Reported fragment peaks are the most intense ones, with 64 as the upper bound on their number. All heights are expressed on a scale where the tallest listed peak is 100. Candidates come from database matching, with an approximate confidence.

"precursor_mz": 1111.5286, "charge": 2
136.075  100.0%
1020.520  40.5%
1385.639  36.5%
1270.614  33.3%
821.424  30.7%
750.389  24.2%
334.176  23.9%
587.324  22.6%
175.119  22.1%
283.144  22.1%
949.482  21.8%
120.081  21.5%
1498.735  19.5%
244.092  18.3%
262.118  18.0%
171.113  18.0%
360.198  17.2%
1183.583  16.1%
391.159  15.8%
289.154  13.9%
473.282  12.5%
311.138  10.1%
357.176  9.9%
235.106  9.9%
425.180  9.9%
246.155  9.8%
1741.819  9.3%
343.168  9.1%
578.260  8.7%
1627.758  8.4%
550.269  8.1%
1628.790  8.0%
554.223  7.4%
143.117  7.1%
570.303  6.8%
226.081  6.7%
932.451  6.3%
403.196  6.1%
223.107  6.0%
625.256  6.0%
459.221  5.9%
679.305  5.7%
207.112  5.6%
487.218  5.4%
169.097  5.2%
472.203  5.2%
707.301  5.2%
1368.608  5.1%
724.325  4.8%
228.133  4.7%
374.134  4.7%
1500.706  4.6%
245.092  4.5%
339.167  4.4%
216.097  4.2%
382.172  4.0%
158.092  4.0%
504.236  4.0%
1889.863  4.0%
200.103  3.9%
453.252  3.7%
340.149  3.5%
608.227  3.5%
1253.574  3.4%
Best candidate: VAYFNELDSYAQAYNLNAR
Certainty: 0.99
Chemical formula: C100H144N26O32
Theoretical neutral mass: 2221.0440 Da
Error: -0.6 ppm
Explained intensity: 87%
Cleavages seen: 17 of 18
Protein: UDP-glucose 6-dehydrogenase (ugd, B4F145)
Location: 208-226
Measured neutral mass: 2221.043 Da
Peak annotations: imm. F = 120.081 | imm. Y = 136.075 | a2 = 143.117 | y1-NH3 = 158.092 | b2 = 171.113 | y1 = 175.119 | int. AQ = 200.103 | int. AY-CO = 207.112 | int. NE-CO = 216.097 | int. NE-H2O = 226.081 | int. NL = 228.133 | int. AY = 235.106 | int. NE = 244.092 | y2 = 246.155 | int. FN = 262.118 | int. YF-CO = 283.144 | int. YF = 311.138 | b3 = 334.176 | int. NEL-H2O = 339.167 | y3-NH3 = 343.168 | int. NEL = 357.176 | y3 = 360.198 | int. AYF = 382.172 | int. FNE = 391.159 | int. YFN = 425.180 | int. NELD = 472.203 | y4 = 473.282 | int. YFNE = 554.223 | y5-NH3 = 570.303 | b5-NH3 = 578.260 | y5 = 587.324 | b6-NH3 = 707.301 | b6 = 724.325 | y6 = 750.389 | y7 = 821.424 | y8-NH3 = 932.451 | y8 = 949.482 | y9 = 1020.520 | y10 = 1183.583 | y11 = 1270.614 | y12-NH3 = 1368.608 | y12 = 1385.639 | y13 = 1498.735 | y14 = 1627.758 | y15 = 1741.819

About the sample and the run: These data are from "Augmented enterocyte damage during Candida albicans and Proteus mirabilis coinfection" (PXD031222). The study covers Candida albicans and Proteus mirabilis HI4320. The proteins were cleaved with trypsin. Data acquired on Q Exactive HF.